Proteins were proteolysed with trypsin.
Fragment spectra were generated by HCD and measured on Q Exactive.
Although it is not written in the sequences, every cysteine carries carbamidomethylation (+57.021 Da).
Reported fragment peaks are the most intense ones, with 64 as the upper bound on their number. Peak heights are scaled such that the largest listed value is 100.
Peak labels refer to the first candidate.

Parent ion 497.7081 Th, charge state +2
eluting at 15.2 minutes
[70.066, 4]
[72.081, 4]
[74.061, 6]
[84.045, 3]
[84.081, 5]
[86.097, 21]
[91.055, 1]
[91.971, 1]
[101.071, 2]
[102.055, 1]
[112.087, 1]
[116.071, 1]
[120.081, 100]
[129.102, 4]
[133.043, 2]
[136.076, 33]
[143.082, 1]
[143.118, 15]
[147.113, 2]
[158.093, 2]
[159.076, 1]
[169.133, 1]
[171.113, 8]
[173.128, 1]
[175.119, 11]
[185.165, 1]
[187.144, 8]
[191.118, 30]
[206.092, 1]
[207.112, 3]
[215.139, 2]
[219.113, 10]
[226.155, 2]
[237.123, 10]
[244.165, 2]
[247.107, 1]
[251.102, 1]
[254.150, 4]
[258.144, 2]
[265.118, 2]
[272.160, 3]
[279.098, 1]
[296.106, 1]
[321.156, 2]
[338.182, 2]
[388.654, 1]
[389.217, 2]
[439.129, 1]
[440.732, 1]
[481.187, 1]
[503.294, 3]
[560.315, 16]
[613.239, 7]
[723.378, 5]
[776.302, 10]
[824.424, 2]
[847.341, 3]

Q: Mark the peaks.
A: imm(R-NH3) at 112.087, imm(F) at 120.081, imm(C(cam)) at 133.043, imm(Y) at 136.076, y1-NH3 at 158.093, y1 at 175.119, a2 at 191.118, b2 at 219.113, int YD-CO at 251.102, int YD at 279.098, y2-NH3 at 321.156, y2 at 338.182, y5++ at 388.654, int YDC at 439.129, y3-NH3 at 481.187, y4 at 613.239, y5 at 776.302, y6 at 847.341

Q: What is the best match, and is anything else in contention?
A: FAYDCYR (98%)

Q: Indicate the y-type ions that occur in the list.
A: y1, y2, y4, y5 and y6.

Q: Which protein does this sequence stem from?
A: Pyruvate, phosphate dikinase (GKD85_04120, A0A3R6D8P8, Faecalibacterium prausnitzii), residues 136 to 142 (not unique: other genes encoding it, 21).

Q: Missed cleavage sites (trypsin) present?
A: None present.

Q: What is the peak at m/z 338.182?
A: m/z 338.182, ion y2, the last 2 residues (YR), charge 1+.